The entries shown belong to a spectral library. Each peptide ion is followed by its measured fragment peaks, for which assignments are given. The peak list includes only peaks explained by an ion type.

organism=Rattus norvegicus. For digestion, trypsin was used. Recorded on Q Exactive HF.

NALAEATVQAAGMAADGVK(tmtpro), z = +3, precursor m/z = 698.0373
115.087 4 internal AA-CO
143.082 4 internal AA
158.092 15 a2
186.087 17 b2
189.069 3 internal GM
200.103 5 internal QA
228.134 3 internal VQ
244.093 3 internal ADG
260.106 4 internal AGM
271.177 3 a3
282.142 5 b3-NH3
299.172 26 b3
305.214 8 tag ion
315.130 3 internal AADG
370.209 8 b4
451.320 100 y1
499.251 5 b5
550.389 18 y2
570.288 4 b6
607.410 39 y3
653.326 8 b7-H2O
671.337 8 b7
704.428 3 y4-H2O
722.437 31 y4
770.405 3 b8
775.465 4 y5-H2O
793.474 22 y5
864.511 12 y6
898.462 8 b9
969.501 13 b10
1040.537 5 b11
1052.575 6 y8
1097.560 9 b12
1123.611 3 y9
2092.110 12 parent
Chance of being right: 99%

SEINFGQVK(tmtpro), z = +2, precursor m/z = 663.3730
120.081 16 F immonium
158.092 3 internal GQ-CO
186.087 4 internal GQ
189.087 18 a2
199.071 3 b2-H2O
200.139 4 internal IN-CO
217.082 47 b2
228.134 17 internal IN
234.124 15 internal NF-CO
262.119 12 internal NF
305.214 14 tag ion
312.154 4 b3-H2O
330.166 10 b3
333.156 4 internal FGQ
375.202 4 internal INF
427.181 4 b4-NH3
444.209 6 b4
447.199 3 internal NFGQ
451.320 100 y1
550.388 53 y2
591.277 7 b5
661.420 9 y3-NH3
678.447 15 y3
718.442 11 y4-NH3
735.469 73 y4
882.537 24 y5
979.555 4 y6-NH3
996.580 11 y6
Chance of being right: 99%

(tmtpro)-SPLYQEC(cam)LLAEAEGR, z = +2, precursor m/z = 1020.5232
136.076 1 Y immonium
175.119 3 y1
183.149 1 internal PL-CO
211.144 1 internal PL
232.140 6 y2
305.214 4 tag ion
361.183 1 y3
364.251 5 a1
392.246 26 b1
432.220 7 y4
561.262 2 y5
574.388 3 a3
602.383 8 b3
631.308 1 internal PLYQE
632.300 5 y6
737.452 2 a4
745.384 4 y7
765.446 7 b4
791.338 1 internal PLYQEC(cam)
858.467 3 y8
893.505 5 b5
1018.499 10 y9
1022.547 5 b6
1147.541 7 y10
1182.578 4 b7
1258.576 3 y11-NH3
1275.600 10 y11
1295.662 4 b8
1408.747 4 b9
1438.663 12 y12
1479.785 2 b10
1551.748 2 y13
1608.828 2 b11
1631.778 2 y14-NH3
1648.799 38 y14
2040.034 100 parent
Chance of being right: 99%

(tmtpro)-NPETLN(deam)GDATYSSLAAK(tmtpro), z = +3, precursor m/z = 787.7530
136.076 52 Y immonium
288.083 17 internal N(deam)GD
305.215 16 tag ion
359.120 7 internal N(deam)GDA
401.166 7 internal LN(deam)GD
419.257 62 b1
451.320 84 y1
522.357 96 y2
593.394 100 y3
645.353 50 b3
706.479 23 y4
728.390 31 b4-H2O
746.401 81 b4
793.510 21 y5
831.490 8 a5
841.473 38 b5-H2O
859.485 93 b5
880.543 26 y6
974.512 19 b6
1031.533 21 b7
1043.607 9 y7
1128.548 14 b8-H2O
1146.560 32 b8
1199.587 10 b9-H2O
1217.597 33 b9
1300.635 44 b10-H2O
1318.645 31 b10
Chance of being right: 99%

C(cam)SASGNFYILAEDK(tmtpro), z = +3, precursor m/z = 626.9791
120.081 30 F immonium
136.076 100 Y immonium
157.133 10 internal LA-CO
173.092 9 internal AE-CO
185.128 10 internal LA
199.180 4 internal IL-CO
201.087 8 internal AE
227.175 4 internal IL
248.070 3 b2
301.096 4 b3-H2O
305.214 13 tag ion
319.107 5 b3
406.172 4 internal SGNF
451.320 55 y1
560.176 6 b6-NH3
566.347 60 y2
577.203 15 b6
677.379 12 y3-H2O
695.390 52 y3
696.280 4 a7
706.261 10 b7-H2O
707.245 23 b7-NH3
724.272 44 b7
748.417 4 y4-H2O
766.427 56 y4
816.436 8 y12²⁺
859.339 7 a8
869.324 6 b8-H2O
870.310 16 b8-NH3
879.510 24 y5
887.335 28 b8
983.396 5 b9-NH3
992.597 3 y6
1000.419 10 b9
Chance of being right: 99%